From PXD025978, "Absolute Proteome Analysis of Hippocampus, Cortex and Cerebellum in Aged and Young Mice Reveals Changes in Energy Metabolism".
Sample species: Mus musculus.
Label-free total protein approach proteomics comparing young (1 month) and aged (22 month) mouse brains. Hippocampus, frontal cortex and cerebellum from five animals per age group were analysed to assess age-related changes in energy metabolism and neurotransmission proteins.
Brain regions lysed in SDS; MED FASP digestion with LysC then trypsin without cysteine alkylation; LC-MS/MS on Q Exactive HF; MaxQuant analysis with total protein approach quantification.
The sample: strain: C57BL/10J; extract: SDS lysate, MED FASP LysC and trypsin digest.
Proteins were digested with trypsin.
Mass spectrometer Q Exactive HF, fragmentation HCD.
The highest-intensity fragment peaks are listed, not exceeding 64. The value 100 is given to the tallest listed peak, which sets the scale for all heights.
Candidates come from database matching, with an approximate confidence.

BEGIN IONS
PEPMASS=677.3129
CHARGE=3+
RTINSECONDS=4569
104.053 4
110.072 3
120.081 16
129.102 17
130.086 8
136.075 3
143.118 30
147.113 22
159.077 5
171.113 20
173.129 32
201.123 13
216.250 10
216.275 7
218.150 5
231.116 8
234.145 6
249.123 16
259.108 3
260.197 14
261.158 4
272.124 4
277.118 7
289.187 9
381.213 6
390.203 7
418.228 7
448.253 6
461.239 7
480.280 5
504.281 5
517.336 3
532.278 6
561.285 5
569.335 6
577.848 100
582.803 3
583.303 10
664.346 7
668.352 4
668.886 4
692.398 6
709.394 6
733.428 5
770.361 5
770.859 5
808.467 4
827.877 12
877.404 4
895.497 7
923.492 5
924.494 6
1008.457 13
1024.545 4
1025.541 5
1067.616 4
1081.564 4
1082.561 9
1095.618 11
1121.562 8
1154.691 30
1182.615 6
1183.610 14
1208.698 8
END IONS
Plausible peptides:
#1 EFVDGMTELGCDSTERLK, probability 90%
Elemental formula: C84H136N22O32S2; Intensity explained: 23%; Backbone bonds with an ion: 6 of 17; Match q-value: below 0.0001; Measured neutral mass: 2028.917 Da
Peaks accounted for: y1 = 147.113, y1-H2O = 129.102, immonium F = 120.081, a2 = 249.123, y2 = 260.197, y15(2+) = 827.877, y1-NH3 = 130.086, y10 = 1121.562, b2 = 277.118, y14(2+) M+1 = 770.859, y14(2+) = 770.361, y10(2+) = 561.285, internal VDG = 272.124, y16(2+) = 877.404, immonium M = 104.053, b2-H2O = 259.108